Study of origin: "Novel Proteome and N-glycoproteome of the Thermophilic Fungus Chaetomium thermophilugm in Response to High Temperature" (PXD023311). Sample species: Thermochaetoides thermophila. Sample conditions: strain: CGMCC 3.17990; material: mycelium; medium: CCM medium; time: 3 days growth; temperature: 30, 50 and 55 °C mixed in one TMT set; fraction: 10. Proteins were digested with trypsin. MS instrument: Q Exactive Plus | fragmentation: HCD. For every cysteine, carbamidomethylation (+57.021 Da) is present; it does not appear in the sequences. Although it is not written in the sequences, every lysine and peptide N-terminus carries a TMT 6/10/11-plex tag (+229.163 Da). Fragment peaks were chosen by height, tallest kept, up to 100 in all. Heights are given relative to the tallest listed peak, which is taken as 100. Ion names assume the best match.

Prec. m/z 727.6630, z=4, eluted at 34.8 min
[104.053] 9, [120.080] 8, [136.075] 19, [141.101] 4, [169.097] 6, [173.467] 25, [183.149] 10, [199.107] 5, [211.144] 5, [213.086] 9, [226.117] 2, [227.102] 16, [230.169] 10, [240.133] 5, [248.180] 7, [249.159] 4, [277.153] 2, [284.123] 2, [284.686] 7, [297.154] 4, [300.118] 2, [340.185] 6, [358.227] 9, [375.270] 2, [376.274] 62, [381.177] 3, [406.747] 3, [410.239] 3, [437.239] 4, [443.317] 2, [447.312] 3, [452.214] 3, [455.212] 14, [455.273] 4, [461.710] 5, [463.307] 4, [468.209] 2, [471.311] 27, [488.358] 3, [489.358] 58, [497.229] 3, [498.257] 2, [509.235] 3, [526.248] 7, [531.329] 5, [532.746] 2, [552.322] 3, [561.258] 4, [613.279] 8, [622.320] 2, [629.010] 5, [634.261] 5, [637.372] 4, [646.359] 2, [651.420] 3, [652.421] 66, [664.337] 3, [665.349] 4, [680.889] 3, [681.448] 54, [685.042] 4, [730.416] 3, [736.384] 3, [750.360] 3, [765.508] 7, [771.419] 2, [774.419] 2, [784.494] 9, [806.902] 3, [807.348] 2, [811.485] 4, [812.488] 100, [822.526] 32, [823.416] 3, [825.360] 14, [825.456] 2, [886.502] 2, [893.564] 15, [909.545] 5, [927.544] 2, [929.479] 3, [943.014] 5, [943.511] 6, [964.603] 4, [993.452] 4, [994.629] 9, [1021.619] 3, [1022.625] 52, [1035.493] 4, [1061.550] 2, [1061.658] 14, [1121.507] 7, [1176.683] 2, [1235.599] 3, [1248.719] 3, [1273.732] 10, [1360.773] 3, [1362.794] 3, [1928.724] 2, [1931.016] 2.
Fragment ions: imm M (104.053), imm Y (136.075), PA-CO internal (141.101), PA internal (169.097), LP-CO internal (183.149), PE-CO internal (199.107), LP internal (211.144), PD internal (213.086), PE internal (227.102), whole tag (230.169), PAA internal (240.133), LY-CO internal (249.159), LY internal (277.153), DPA internal (284.123), PAAG internal (297.154), SPD internal (300.118), LPE internal (340.185), b1 (358.227), y1 (376.274), PDPA internal (381.177), PAAGL internal (410.239), PLPE internal (437.239), a2 (443.317), PDPAA internal (452.214), PELD internal (455.212), b2 (471.311), y2 (489.358), PDPAAG internal (509.235), PELDA internal (526.248), y8^2 (531.329), PLMPL internal (552.322), PELDAS internal (613.279), y10^2 (637.372), y3 (652.421), PLPELD internal (665.349), y11^2 (680.889), b4 (681.448), y4 (765.508), a5 (784.494), b5 (812.488), y5 (822.526), y6 (893.564), b6 (909.545), y16^2 (943.511), y7 (964.603), a7 (994.629), b7 (1022.625), y8 (1061.658), y9 (1176.683), b9 (1248.719), y10 (1273.732), y11 (1360.773)
Possible peptides: {"QLPLMPLPELDASPDPAAGLYIK": "99%"}
PTMs: only the fixed ones
Chemical formula: C129[13C]8H221N27[15N]2O37S
Theoretical neutral mass: 2906.6233 Da
Share of listed intensity explained: 79%
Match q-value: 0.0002
Protein: Clavaminate synthase-like protein (CTHT_0054980, G0SBW0)
Residues: 271-293
Neutral mass: 2906.623 Da
Stretches of unproven order: P3-L4, P8-E9, L10-A12